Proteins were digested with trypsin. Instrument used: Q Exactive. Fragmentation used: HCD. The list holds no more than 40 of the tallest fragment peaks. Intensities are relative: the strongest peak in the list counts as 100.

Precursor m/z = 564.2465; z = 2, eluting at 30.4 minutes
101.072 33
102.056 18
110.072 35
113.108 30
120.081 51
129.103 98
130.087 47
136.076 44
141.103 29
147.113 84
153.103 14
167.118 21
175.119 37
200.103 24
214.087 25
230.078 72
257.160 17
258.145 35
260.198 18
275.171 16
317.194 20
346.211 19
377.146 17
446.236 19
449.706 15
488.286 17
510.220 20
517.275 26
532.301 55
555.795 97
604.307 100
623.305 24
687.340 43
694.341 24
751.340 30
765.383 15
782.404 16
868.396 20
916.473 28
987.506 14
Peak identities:
102.06,Imm-E
120.08,Imm-F
175.12,y1
230.08,b2
317.19,y3
377.15,b3
446.24,y4
449.71,y8²⁺
517.28,y5
604.31,y6
687.34,y7-CH4SO
751.34,y7
Interpretation: DNFM(+15.99)SAEAAR
ID confidence: 99%
PTMs: oxidation on M4 | Chemical formula: C45H70N14O18S | Explained intensity: 33% | Bonds covered: 7 of 9 | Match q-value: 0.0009